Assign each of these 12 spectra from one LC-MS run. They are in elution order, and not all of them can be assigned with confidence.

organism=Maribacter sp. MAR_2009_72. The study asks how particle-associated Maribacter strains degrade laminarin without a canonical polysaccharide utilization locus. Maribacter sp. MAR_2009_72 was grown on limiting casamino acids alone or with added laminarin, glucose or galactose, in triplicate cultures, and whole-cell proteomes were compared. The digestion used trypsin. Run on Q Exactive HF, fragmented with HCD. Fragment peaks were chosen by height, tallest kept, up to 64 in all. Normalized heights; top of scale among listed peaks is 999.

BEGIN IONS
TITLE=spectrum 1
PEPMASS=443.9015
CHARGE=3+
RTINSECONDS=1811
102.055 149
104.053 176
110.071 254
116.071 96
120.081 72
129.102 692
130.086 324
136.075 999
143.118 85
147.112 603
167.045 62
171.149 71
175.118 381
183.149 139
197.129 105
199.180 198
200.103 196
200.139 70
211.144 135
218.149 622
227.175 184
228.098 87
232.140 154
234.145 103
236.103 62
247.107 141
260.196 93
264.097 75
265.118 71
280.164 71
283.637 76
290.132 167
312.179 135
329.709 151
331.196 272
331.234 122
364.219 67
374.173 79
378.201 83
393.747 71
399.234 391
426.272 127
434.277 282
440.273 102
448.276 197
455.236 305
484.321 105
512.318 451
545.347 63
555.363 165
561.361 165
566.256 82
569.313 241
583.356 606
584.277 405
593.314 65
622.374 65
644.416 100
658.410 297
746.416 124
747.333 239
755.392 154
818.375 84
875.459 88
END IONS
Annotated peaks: y1+ (175.118), y2+ (312.179), y3+ (455.236), y4+ (584.277), y5+ (747.333), y5++ (374.173), y6+ (818.375), b3+ (399.234), b4+ (512.318), b5+ (583.356), b6+ (746.416), b7+ (875.459), y4-H2O++ (283.637), b2-NH3++ (120.081), a4+ (484.321), a5+ (555.363), Imm-E (102.055), Imm-H (110.071), Imm-Y (136.075)
Assignment: RVE[Methyl]LAYEE[Methyl]HR
Match confidence: 80%
Other contenders: R[Methyl]VELAYEE[Methyl]HR 5%
Localization is not certain.
Observed mass: 1328.683 Da

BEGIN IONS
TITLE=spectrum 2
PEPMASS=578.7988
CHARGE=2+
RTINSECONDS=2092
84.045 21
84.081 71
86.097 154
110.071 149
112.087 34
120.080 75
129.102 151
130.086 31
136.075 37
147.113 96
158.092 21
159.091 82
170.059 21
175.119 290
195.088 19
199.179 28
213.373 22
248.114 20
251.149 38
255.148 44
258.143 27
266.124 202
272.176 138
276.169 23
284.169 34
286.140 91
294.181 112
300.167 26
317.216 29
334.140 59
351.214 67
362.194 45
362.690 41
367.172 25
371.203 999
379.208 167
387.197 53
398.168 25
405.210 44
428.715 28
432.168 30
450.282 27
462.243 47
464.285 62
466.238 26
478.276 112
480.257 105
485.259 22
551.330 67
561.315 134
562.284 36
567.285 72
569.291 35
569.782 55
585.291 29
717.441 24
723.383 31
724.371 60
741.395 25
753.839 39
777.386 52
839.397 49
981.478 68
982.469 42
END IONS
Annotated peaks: y1+ (175.119), y3+ (387.197), y6+ (741.395), y6++ (371.203), y7++ (428.715), y8++ (485.259), b2+ (300.167), b8+ (981.478), y1-NH3+ (158.092), y6-H2O+ (723.383), y6-NH3+ (724.371), y6-H2O++ (362.194), y6-NH3++ (362.690), y7-NH3+ (839.397), a2+ (272.176), precursor-H2O++ (569.291), precursor-NH3++ (569.782), int PTRPD (567.285), Imm-L/I (86.097), Imm-R-NH3 (112.087), Imm-W (159.091)
Assignment: WIDPTRPDR selected as M+1
Match confidence: 99%
Explained intensity: 48% | Bonds covered: 5 of 8 | Observed mass: 1155.583 Da (M+1 peak)

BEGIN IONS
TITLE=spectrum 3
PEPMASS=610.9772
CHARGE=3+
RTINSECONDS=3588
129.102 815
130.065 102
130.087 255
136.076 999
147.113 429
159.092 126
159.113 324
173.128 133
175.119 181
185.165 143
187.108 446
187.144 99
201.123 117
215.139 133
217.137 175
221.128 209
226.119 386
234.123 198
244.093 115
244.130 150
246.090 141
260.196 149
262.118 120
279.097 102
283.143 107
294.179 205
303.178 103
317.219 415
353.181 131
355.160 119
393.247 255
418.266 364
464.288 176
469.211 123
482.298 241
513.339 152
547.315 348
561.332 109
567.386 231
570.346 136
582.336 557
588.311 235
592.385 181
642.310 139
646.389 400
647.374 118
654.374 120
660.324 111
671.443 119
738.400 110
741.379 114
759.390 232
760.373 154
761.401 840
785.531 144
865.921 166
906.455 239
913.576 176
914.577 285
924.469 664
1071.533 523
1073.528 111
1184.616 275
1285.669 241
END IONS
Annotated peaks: y1+ (147.113), y2+ (260.196), y3+ (317.219), y3++ (159.113), y4+ (418.266), y5+ (547.315), y7+ (761.401), y8+ (924.469), y9+ (1071.533), y10+ (1184.616), y11+ (1285.669), y15++ (865.921), b2+ (187.108), b7+ (759.390), b8+ (906.455), b11++ (642.310), y1-H2O+ (129.102), y1-NH3+ (130.087), y4-NH3++ (201.123), b7-H2O+ (741.379), int TI-CO (187.144), int TI (215.139), int DK (244.130), int YD (279.097), Imm-Y (136.076)
Assignment: VSDDKTIFYDVETGLK selected as M+1
Match confidence: 99%
Explained intensity: 55% | Bonds covered: 12 of 15 | Observed mass: 1829.910 Da (M+1 peak)

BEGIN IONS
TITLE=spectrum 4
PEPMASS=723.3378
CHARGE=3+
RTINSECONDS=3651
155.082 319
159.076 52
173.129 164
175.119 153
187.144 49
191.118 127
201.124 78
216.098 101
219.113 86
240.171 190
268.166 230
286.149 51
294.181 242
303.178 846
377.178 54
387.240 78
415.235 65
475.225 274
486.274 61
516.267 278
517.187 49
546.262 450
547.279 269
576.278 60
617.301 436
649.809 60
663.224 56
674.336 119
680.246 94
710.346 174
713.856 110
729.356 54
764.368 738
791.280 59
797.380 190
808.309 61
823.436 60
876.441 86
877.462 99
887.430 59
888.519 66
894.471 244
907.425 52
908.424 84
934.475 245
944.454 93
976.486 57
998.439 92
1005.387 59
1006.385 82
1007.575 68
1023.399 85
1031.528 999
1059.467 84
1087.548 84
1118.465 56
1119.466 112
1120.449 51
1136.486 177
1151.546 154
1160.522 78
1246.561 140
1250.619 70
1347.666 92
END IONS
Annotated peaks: y1+ (175.119), y2+ (303.178), y4+ (475.225), y5+ (546.262), y6+ (617.301), y7+ (764.368), y9+ (934.475), y10+ (1031.528), y10++ (516.267), b2+ (159.076), b5+ (517.187), b6+ (680.246), b7+ (808.309), b9+ (1023.399), b10+ (1136.486), y2-NH3+ (286.149), b6-NH3+ (663.224), b7-NH3+ (791.280), b9-H2O+ (1005.387), b10-H2O+ (1118.465), b10-NH3+ (1119.466), int PG (155.082), int FA-CO (191.118), int TN (216.098), int FA (219.113), int IPG (268.166), int PGIF (415.235), int PGIFA (486.274), b9-H2O+ iso1 (1006.385)
Assignment: ASEDNYQTNIPGIFAAGDQR selected as M+1
Match confidence: 99%
Explained intensity: 63% | Bonds covered: 13 of 19 | Observed mass: 2166.992 Da (M+1 peak)

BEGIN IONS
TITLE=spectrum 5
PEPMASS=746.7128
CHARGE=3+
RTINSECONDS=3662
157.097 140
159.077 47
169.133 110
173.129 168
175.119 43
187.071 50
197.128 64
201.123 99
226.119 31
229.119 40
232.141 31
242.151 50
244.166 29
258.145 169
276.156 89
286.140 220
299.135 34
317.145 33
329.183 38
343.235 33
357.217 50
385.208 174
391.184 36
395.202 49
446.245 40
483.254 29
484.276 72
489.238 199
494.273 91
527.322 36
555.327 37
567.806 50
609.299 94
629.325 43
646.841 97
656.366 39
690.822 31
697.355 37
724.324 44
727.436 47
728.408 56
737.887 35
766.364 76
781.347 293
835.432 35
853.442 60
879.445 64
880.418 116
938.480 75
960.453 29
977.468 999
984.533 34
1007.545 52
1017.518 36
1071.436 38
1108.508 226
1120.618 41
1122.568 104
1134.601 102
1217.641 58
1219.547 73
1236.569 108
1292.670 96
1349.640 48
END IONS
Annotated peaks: y1+ (175.119), y2+ (232.141), y3+ (395.202), y4+ (494.273), y5+ (609.299), y6+ (724.324), y7+ (781.347), y8+ (880.418), y9+ (977.468), y9++ (489.238), b2+ (157.097), b3+ (286.140), b4+ (385.208), b5+ (484.276), b7+ (656.366), b11+ (984.533), b10-H2O+ (853.442), a3+ (258.145), int TG (159.077), int PV-CO (169.133), int PV (197.128), int VE-CO (201.123), int VE (229.119), int IQ (242.151), int ATGS (317.145), int VATG (329.183)
Assignment: GVEVVATGSAIQM[Oxidation]PVGDDVYGR selected as M+2
Match confidence: 90%
Explained intensity: 59% | Bonds covered: 15 of 21 | Observed mass: 2237.117 Da (M+2 peak)

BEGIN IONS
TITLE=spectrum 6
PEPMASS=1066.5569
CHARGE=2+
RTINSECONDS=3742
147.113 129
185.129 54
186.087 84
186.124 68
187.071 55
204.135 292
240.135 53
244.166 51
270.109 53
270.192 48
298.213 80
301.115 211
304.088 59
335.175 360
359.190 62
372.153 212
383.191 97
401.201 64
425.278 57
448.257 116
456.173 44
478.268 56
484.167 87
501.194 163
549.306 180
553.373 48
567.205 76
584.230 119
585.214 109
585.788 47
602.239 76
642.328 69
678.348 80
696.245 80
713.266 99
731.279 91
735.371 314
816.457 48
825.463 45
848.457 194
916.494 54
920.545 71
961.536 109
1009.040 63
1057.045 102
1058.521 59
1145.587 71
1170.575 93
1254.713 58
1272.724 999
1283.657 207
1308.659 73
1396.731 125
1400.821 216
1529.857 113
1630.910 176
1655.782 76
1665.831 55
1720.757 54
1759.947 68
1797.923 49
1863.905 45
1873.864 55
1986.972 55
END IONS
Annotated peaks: y1+ (147.113), y2+ (204.135), y3+ (335.175), y4+ (448.257), y5+ (549.306), y6+ (678.348), y7+ (735.371), y8+ (848.457), y9+ (961.536), y12+ (1272.724), y13+ (1400.821), y14+ (1529.857), y15+ (1630.910), y16+ (1759.947), b2+ (187.071), b3+ (301.115), b4+ (372.153), b5+ (501.194), b6+ (602.239), b7+ (731.279), b11+ (1170.575), b11++ (585.788), b12+ (1283.657), b12++ (642.328), b13+ (1396.731), y2-H2O+ (186.124), y12-H2O+ (1254.713), b5-NH3+ (484.167), b6-H2O+ (584.230), b6-NH3+ (585.214), b7-H2O+ (713.266), b16-H2O+ (1665.831), precursor-H2O++ (1057.045), int AN (186.087), int TEK (359.190), int IGET (401.201), int PTLI (425.278)
Assignment: DANAETEKPTLIIGETIMGK selected as M+1
Match confidence: 99%
Explained intensity: 78% | Bonds covered: 16 of 19 | Observed mass: 2131.099 Da (M+1 peak)

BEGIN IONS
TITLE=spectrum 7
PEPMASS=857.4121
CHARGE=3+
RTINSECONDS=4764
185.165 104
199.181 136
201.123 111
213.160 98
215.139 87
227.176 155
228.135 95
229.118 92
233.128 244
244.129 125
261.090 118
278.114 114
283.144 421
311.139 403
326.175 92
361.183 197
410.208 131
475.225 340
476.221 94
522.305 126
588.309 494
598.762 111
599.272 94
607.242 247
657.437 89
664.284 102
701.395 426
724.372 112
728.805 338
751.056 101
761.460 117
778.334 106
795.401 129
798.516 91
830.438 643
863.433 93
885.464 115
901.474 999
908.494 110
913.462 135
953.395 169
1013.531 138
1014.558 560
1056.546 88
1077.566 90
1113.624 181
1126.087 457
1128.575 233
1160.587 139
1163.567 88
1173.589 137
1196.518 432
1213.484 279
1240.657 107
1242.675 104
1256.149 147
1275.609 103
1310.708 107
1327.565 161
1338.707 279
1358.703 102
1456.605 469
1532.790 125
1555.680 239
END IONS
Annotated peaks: y3+ (361.183), y4+ (475.225), y5+ (588.309), y6+ (701.395), y7+ (830.438), y8+ (901.474), y9+ (1014.558), y10+ (1113.624), y11+ (1242.675), y19++ (1163.567), b3+ (244.129), b10+ (1196.518), b10++ (598.762), b11+ (1327.565), b11++ (664.284), b12+ (1456.605), b12++ (728.805), b13+ (1555.680), b13++ (778.334), int VL-CO (185.165), int II-CO (199.181), int EV-CO (201.123), int VL (213.160), int II (227.176), int IN (228.135), int EV (229.118), int EM (261.090)
Assignment: SGVPYRYDEEMEVLAEIINGER selected as M+1
Match confidence: 99%
Explained intensity: 55% | Bonds covered: 11 of 21 | Observed mass: 2569.214 Da (M+1 peak)

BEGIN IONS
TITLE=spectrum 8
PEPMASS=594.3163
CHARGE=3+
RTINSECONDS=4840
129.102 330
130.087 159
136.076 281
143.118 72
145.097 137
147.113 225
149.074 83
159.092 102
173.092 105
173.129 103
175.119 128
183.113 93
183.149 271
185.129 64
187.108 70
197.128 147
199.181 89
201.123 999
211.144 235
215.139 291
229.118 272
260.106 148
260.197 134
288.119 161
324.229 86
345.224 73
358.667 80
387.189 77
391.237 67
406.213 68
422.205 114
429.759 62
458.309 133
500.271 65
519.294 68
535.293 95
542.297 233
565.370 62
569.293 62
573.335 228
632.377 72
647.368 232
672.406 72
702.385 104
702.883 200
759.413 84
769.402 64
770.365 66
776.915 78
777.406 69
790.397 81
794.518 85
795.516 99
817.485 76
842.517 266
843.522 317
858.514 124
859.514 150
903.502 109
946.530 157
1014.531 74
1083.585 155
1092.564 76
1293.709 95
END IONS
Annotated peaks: y1+ (147.113), y4+ (406.213), y5+ (519.294), y6+ (632.377), y8+ (842.517), b2+ (173.092), b3+ (288.119), b4+ (387.189), b5+ (500.271), y1-H2O+ (129.102), y1-NH3+ (130.087), b6-H2O+ (569.293), a2+ (145.097), y8+ iso1 (843.522)
Assignment: TADVLSMAM[Oxidation]PLILGAMK selected as M+3
Match confidence: 55%
Other contenders: TADVLSM[Oxidation]AMPLILGAMK selected as M+3 25%; TADVLSMAMPLILGAM[Oxidation]K selected as M+3 10%
Localization is not certain.
Observed mass: 1779.927 Da (M+3 peak)

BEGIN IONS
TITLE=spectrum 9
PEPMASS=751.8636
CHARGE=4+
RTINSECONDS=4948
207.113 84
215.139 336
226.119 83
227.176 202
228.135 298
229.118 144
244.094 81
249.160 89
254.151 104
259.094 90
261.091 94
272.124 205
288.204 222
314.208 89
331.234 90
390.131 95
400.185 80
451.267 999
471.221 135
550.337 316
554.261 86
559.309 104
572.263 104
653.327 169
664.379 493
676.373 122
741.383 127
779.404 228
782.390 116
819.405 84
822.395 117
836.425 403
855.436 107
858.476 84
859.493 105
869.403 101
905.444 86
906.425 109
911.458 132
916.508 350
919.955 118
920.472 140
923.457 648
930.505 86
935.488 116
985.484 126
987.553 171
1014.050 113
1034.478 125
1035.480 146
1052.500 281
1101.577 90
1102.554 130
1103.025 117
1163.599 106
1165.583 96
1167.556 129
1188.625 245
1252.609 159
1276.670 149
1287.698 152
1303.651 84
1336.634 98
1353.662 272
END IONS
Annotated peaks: y2+ (288.204), y3+ (451.267), y4+ (550.337), y5+ (664.379), y6+ (779.404), y7+ (836.425), y8+ (923.457), y9+ (1052.500), y10+ (1165.583), y11+ (1252.609), y12+ (1353.662), y13++ (741.383), y15++ (855.436), y16++ (919.955), y17++ (985.484), b3+ (272.124), b4+ (400.185), b5+ (471.221), b6+ (572.263), b10+ (1034.478), y7-NH3+ (819.405), y8-H2O+ (905.444), y8-NH3+ (906.425), y9-NH3+ (1035.480), y12-NH3+ (1336.634), b6-H2O+ (554.261), b7-H2O+ (653.327), b9-H2O+ (869.403), int VQ (228.135), int VE (229.118), int EE (259.094), int ME (261.091), int MEE (390.131)
Assignment: GDVQATVESFMEEVKTSLESGDNVYLR selected as M+1
Match confidence: 99%
Explained intensity: 62% | Bonds covered: 19 of 26 | Observed mass: 3003.425 Da (M+1 peak)

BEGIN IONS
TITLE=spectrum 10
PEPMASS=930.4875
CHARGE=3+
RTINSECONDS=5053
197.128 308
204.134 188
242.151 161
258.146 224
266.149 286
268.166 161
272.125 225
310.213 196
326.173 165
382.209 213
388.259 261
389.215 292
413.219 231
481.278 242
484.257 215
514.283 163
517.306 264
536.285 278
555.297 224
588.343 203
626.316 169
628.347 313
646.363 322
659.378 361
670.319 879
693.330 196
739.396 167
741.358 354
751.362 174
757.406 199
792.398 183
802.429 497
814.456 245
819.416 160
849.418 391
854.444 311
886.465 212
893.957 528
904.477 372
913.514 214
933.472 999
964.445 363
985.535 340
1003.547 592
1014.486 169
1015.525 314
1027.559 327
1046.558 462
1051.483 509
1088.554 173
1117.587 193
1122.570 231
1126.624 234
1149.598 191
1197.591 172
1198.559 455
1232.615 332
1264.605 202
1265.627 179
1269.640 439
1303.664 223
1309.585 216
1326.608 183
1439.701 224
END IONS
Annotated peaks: y4+ (388.259), y5+ (517.306), y6+ (588.343), y7+ (659.378), y8+ (802.429), y9+ (933.472), y10+ (1046.558), y11+ (1117.587), y12+ (1232.615), y13+ (1303.664), y18++ (893.957), b8+ (757.406), b9+ (904.477), b10+ (1003.547), b7-H2O+ (626.316), b8-H2O+ (739.396), b9-H2O+ (886.465), b10-H2O+ (985.535), int AGI (242.151), int PPA (266.149), int AAE (272.125), int PPAF (413.219), int PPAFA (484.257), int PPAFAA (555.297)
Assignment: VGADTSIIFVPPAFAADAIME[Methyl]AAEAGIK
Match confidence: 40%
Observed mass: 2788.441 Da

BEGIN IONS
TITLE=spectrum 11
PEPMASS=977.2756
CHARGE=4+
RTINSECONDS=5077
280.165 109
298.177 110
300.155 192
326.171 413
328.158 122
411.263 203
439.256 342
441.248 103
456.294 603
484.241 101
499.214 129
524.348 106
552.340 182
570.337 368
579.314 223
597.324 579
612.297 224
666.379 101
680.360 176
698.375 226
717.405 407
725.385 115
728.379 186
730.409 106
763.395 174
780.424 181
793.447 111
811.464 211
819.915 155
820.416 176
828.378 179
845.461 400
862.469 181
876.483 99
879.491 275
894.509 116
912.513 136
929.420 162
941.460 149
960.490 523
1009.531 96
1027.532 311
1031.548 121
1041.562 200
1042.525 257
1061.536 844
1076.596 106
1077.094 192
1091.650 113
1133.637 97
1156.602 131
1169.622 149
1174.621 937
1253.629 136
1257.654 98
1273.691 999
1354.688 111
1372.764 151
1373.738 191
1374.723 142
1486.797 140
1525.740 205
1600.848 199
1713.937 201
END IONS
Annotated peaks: y4+ (456.294), y5+ (570.337), y6+ (717.405), y7+ (845.461), y8+ (960.490), y9+ (1061.536), y10+ (1174.621), y11+ (1273.691), y12+ (1372.764), y13+ (1486.797), y14+ (1600.848), y15+ (1713.937), y19++ (1076.596), b3+ (300.155), b5+ (484.241), b6+ (597.324), b7+ (698.375), b8+ (811.464), b9+ (912.513), b10+ (1027.532), b12+ (1253.629), b13+ (1354.688), b15+ (1525.740), y10-H2O+ (1156.602), b6-H2O+ (579.314), b7-H2O+ (680.360), b8-H2O+ (793.447), b10-H2O+ (1009.531), int PSI-H2O (280.165), int PSI (298.177), int LPD (326.171), int ILPD (439.256), int LNNV (441.248), int PETGN (499.214), int PDLIL (552.340), int PETGNI (612.297), int PDLILN (666.379), y19++ iso1 (1077.094)
Assignment: IADPSITLTDPETGNILPDLILNNVVLTDQFNPLAR selected as M+3
Match confidence: 98%
Explained intensity: 73% | Bonds covered: 23 of 35 | Observed mass: 3905.073 Da (M+3 peak)

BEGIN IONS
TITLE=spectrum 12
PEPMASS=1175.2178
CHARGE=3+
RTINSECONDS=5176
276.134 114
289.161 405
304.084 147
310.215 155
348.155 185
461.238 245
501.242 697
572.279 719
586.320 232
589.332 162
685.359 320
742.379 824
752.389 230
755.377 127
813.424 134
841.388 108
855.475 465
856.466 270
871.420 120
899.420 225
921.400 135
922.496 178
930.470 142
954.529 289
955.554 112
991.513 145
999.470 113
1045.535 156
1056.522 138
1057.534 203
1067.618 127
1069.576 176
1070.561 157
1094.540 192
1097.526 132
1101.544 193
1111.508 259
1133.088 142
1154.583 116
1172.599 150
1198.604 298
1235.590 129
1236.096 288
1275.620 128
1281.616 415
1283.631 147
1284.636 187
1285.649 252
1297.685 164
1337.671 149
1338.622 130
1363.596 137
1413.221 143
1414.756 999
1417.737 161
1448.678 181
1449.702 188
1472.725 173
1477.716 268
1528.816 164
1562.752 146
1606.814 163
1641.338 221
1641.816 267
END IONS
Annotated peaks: y5+ (589.332), y6+ (752.389), y8+ (922.496), y9+ (1069.576), y10+ (1198.604), y11+ (1285.649), y12+ (1448.678), y13+ (1562.752), y21++ (1236.096), y22-H2O++ (1283.631), y26-H2O++ (1449.702), b9-H2O+ (921.400)
Assignment: EYSLNSSGTIYTDFDGPINYSEFGIYSQVQK selected as M+1
Match confidence: 90%
Explained intensity: 16% | Bonds covered: 9 of 30 | Observed mass: 3522.632 Da (M+1 peak)